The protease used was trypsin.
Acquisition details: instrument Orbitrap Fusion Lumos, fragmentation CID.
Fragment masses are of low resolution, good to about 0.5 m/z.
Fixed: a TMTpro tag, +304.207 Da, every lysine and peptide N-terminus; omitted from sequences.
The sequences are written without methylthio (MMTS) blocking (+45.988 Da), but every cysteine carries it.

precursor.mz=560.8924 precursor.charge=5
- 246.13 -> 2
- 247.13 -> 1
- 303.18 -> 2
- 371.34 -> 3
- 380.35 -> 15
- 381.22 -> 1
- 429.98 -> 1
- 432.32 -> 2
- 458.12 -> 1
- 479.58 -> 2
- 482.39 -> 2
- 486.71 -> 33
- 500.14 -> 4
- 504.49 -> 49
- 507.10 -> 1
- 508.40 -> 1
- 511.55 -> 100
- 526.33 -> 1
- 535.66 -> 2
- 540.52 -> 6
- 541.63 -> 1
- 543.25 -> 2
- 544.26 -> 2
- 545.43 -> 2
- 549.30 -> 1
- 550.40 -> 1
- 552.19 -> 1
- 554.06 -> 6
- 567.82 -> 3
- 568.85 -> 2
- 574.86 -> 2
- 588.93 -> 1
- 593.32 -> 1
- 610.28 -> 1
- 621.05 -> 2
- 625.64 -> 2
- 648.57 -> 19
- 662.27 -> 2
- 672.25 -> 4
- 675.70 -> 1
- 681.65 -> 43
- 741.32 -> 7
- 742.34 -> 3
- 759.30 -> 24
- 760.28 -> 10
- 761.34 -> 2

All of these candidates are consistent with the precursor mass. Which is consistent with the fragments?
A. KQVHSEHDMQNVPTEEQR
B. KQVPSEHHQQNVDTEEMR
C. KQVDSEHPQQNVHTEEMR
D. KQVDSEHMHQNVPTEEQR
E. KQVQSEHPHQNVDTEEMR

Option D. b and y ion matches: 14 for A, 4 for B, 6 for C, 16 for D and 2 for E.

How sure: confident
Annotation: y6^2 (380.35), y8^2 (486.71), b4^2 (540.52), y4-H2O (543.25), y4-NH3 (544.26), b6^2 or b11^3 (648.57), y5 (662.27), b12^3 (681.65), y6-H2O (741.32), y6 (759.30), y6 13C (760.28)